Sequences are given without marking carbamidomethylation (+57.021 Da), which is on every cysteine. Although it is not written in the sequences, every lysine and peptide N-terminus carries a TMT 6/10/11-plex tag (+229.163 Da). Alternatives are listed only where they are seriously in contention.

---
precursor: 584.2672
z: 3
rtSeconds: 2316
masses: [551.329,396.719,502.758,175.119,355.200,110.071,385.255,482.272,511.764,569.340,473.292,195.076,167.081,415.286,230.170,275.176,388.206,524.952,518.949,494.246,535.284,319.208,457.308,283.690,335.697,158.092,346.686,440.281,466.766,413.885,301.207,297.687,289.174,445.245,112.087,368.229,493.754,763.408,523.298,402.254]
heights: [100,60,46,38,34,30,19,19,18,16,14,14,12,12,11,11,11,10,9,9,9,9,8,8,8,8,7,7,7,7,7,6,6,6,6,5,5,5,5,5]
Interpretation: ARHDT[+79.9663]PDPS[+79.9663]PLR (near certain, 99%)
Elemental formula: C65[13C]4H114N21[15N]O27P2
Theoretical neutral mass: 1749.7804 Da
Bonds covered: 6 of 11
Taxon: Homo sapiens
Neutral mass: 1749.780 Da
Peak annotations: y1 = 175.119, y3 = 385.255, b1 = 301.207, b2 = 457.308, b3++ = 297.687, b4++ = 355.200, y1-NH3 = 158.092, y3-NH3 = 368.229, y5-H3PO4 = 551.329, y7-H3PO4 = 763.408, b2-NH3 = 440.281, b3-NH3++ = 289.174, b4-NH3++ = 346.686, b5-H3PO4++ = 396.719, b6-H3PO4++ = 445.245, b7-H3PO4++ = 502.758, imm H = 110.071, imm R-NH3 = 112.087, cleaved tag = 230.170

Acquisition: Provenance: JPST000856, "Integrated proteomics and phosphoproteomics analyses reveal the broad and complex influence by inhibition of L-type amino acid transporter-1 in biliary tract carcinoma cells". Sample origin: Homo sapiens. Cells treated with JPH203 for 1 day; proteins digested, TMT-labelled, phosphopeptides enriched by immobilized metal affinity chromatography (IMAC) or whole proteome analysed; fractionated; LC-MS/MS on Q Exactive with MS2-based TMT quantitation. Experimental condition: strain: KKU-055; material: biliary tract cancer cells; extract: IMAC phosphopeptide enrichment. Enzyme used for proteolysis: trypsin. Recorded on Q Exactive.